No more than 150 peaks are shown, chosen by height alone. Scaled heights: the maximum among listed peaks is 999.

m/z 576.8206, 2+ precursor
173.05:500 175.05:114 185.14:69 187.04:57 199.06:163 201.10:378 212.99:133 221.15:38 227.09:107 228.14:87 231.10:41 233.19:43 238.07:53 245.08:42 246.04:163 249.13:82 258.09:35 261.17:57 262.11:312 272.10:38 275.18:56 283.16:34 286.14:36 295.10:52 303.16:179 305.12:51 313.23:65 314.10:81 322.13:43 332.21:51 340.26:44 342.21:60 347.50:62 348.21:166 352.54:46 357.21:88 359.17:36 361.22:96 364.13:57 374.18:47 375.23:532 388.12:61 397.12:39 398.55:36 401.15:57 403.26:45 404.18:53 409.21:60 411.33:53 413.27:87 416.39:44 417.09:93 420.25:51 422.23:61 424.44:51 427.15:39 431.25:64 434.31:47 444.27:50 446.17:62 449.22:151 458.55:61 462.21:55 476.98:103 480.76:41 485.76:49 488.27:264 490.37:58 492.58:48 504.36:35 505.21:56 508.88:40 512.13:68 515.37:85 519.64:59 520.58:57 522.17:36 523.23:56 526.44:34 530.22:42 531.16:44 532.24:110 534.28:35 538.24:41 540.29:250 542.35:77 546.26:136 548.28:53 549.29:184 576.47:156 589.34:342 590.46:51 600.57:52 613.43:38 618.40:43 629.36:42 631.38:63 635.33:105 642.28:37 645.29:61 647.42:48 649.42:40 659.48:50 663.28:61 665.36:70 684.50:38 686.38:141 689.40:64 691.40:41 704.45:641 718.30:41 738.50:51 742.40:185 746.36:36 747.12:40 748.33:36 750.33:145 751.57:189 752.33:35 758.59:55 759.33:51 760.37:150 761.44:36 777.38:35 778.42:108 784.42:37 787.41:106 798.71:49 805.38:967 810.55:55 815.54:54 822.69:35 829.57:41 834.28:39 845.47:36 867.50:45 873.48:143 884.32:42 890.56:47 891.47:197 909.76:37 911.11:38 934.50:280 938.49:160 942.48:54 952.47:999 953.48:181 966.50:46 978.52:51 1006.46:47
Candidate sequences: {"SLFTDTILSR": "very high, 99%"}
Modifications: none
Monoisotopic mass: 1151.6186 Da
Precursor error: +6.9 ppm
Cleavages seen: 8 of 9
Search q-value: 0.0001
Source protein: Proteasome regulatory non-ATP-ase subunit 2, putative (CGC20_13215, A0A3Q8IEW8)
Order not fixed by the main ion series: S1-L2
What each peak is:
- 173.05: a2
- 175.05: y1
- 201.10: b2
- 262.11: y2
- 348.21: b3
- 357.21: y3-18
- 375.23: y3
- 431.25: b4-18
- 449.22: b4
- 476.98: y8(2+)
- 488.27: y4
- 546.26: b5-18
- 589.34: y5
- 590.46: y5+i
- 665.36: b6
- 686.38: y6-18
- 704.45: y6
- 750.33: a7
- 760.37: b7-18
- 761.44: b7-18+i
- 778.42: b7
- 787.41: y7-18
- 805.38: y7
- 873.48: b8-18
- 891.47: b8
- 934.50: y8-18
- 952.47: y8
- 953.48: y8+i
- 978.52: b9

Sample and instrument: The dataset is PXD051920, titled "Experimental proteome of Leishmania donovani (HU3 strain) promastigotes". The sample was obtained from Leishmania donovani. Conditions of this sample: strain: HU3; material: promastigote cells; time: mid-logarithmic growth phase; medium: RPMI with 10% fetal bovine serum and hemin. Protease for the digest: trypsin. What were the spectra measured on? LTQ Orbitrap Velos. Fragment m/z values are accurate only to about 0.5.